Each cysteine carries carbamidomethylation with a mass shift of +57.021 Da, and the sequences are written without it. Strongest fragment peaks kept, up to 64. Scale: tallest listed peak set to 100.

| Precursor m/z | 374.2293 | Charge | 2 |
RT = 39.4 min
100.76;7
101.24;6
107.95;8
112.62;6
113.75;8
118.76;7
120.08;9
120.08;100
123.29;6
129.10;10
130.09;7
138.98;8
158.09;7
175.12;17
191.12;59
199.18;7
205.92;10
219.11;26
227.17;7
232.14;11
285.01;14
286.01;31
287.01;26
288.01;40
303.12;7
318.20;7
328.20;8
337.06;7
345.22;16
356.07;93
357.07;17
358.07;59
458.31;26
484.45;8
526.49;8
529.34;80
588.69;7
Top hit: AFAILGR, high
Formula: C35H58N10O8; Cleavages seen: 5 of 6; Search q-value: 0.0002
Marked peaks:
100.76;7 [n/a]
101.24;6 [n/a]
107.95;8 [n/a]
112.62;6 [n/a]
113.75;8 [n/a]
118.76;7 [n/a]
120.08;9 [n/a]
120.08;100 [Imm-F]
123.29;6 [n/a]
129.10;10 [n/a]
130.09;7 [n/a]
138.98;8 [n/a]
158.09;7 [y_1-NH3]
175.12;17 [y_1]
191.12;59 [a_2]
199.18;7 [internal IL-CO]
205.92;10 [n/a]
219.11;26 [b_2]
227.17;7 [internal IL]
232.14;11 [y_2]
285.01;14 [n/a]
286.01;31 [n/a]
287.01;26 [n/a]
288.01;40 [n/a]
303.12;7 [n/a]
318.20;7 [n/a]
328.20;8 [y_3-NH3]
337.06;7 [n/a]
345.22;16 [y_3]
356.07;93 [n/a]
357.07;17 [n/a]
358.07;59 [n/a]
458.31;26 [y_4]
484.45;8 [n/a]
526.49;8 [n/a]
529.34;80 [y_5]
588.69;7 [n/a]

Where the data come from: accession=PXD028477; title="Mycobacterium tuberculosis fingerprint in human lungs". The study covers Homo sapiens and Mycobacterium tuberculosis H37Rv. Conditions of this sample: material: exhaled breath condensate; extract: total protein, trypsin digest. The peptides come from proteins digested with trypsin. Data were collected on Q Exactive HF-X.